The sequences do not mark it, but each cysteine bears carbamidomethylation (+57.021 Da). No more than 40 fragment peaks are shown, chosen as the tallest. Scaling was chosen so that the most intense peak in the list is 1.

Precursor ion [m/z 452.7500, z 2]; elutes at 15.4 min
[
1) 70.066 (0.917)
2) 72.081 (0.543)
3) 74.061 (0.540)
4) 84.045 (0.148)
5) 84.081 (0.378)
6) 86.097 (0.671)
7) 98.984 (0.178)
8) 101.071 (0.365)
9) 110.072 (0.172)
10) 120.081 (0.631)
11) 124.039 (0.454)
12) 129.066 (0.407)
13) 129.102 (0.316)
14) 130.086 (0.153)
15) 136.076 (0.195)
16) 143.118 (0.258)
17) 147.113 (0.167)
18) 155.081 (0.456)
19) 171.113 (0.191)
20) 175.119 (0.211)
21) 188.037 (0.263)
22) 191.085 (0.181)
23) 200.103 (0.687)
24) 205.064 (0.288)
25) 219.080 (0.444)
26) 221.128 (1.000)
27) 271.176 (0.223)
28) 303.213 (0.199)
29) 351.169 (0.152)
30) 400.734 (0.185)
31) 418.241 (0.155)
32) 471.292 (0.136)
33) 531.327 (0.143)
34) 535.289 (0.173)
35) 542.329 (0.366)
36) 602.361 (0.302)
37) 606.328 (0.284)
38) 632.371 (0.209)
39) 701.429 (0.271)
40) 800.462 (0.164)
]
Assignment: AGAVAALGM(ox)K
Chance of being right: 99%
Calculated mass: 903.4848 Da
Mass error: +0.7 ppm
Bonds covered: 6 of 9
Measured neutral mass: 903.485 Da
Residues the ladder does not order: A1-G2, A6-L7, G8-M9
Fragment assignments: [(200.103, "b3"), (86.097, "Imm-L/I"), (72.081, "Imm-V"), (129.066, "b2"), (84.081, "Imm-K-NH3"), (542.329, "y6-CH4SO"), (101.071, "a2"), (129.102, "y1-H2O"), (606.328, "y6"), (535.289, "y5"), (147.113, "y1"), (130.086, "y1-NH3"), (351.169, "y3"), (471.292, "y5-CH4SO")]
Likely interfering peptide: TFM(ox)ASPATIDRK (3+), giving y2 303.213, y3 418.241, y4 531.327, y5 632.371, y7 800.462

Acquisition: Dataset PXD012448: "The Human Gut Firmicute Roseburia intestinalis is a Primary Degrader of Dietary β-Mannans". Source organism: Roseburia intestinalis L1-82. The study asks how the gut Firmicute Roseburia intestinalis degrades dietary β-mannans. Cultures grown on YCFA with glucose or acetylated galactoglucomannan (AcGGM) as sole carbon source were compared by label-free proteomics of gel-fractionated proteins. Experimental condition: strain: L1-82; genome: PRJNA30005; medium: YCFA with 0.5% acetylated galactoglucomannan; time: mid-exponential phase. Proteins were subjected to digestion with trypsin. Mass spectrometer Q Exactive, fragmentation HCD.